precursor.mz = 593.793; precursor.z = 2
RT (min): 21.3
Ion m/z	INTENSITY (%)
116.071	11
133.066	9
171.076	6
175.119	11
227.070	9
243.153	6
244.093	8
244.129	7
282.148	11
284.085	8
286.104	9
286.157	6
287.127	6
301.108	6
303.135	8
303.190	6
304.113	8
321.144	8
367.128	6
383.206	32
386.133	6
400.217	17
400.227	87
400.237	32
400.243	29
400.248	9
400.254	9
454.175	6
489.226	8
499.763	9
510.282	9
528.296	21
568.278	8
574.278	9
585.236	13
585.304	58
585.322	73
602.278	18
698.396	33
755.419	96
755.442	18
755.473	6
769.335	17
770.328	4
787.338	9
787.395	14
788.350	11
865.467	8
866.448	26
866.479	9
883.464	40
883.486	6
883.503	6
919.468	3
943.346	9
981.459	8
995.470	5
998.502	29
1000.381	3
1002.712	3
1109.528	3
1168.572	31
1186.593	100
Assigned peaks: 171.076 b2-H2O; 175.119 y1; 244.093 int. DQ; 286.104 b3-H2O; 304.113 b3; 383.206 y3-NH3; 400.227 y3; 499.763 y9++; 510.282 y4-H2O; 528.296 y4; 568.278 y5-NH3; 585.304 y5; 602.278 b6; 698.396 y6; 755.419 y7; 769.335 b8-H2O; 770.328 b8-NH3; 866.448 y8-NH3; 883.464 y8; 981.459 y9-NH3; 998.502 y9
Candidates:
* STDQGLGQPQR (99%)
Elemental formula: C47H79N17O19
Calculated mass: 1185.5738 Da
Matched intensity: 49%
Backbone bonds with an ion: 8 of 10
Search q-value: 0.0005
Protein match: Transforming growth factor beta receptor type 3 (Tgfbr3, O88393)
Organism: Mus musculus
Residues whose order the peaks leave open: S1-T2, P9-Q10

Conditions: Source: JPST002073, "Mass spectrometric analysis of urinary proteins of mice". Sample species: Mus musculus. Recorded for this sample: material: urine. The protein sample was treated with trypsin for digestion. MS/MS acquired on TripleTOF 5600.